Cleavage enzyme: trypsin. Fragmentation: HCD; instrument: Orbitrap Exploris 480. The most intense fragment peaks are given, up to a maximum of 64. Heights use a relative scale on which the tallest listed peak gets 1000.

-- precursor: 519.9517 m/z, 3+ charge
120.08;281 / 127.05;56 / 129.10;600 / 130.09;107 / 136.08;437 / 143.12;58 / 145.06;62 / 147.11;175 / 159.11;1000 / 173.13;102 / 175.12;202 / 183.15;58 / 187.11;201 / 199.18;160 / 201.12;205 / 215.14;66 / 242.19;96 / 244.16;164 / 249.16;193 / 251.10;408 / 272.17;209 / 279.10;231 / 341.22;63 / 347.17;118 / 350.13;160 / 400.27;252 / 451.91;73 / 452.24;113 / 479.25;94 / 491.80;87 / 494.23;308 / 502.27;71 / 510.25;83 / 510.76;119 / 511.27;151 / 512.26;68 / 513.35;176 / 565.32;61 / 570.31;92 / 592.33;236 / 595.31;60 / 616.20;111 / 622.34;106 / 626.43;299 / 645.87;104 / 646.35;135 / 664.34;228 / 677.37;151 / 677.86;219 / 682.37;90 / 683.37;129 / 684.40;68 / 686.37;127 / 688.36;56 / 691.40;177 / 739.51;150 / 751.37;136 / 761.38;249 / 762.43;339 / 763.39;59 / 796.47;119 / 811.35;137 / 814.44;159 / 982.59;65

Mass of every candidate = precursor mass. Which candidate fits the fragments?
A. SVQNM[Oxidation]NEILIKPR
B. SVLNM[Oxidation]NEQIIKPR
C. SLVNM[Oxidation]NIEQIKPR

A, peptide SVQNM[Oxidation]NEILIKPR.

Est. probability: 99%
Explained peaks: {"159.11": "a2", "175.12": "y1", "187.11": "b2", "272.17": "y2", "400.27": "y3", "491.80": "y8^2+", "513.35": "y4", "565.32": "y9^2+", "622.34": "y10^2+", "626.43": "y5", "677.37": "y11-H2O^2+", "677.86": "y11-NH3^2+", "686.37": "y11^2+", "739.51": "y6", "982.59": "y8"}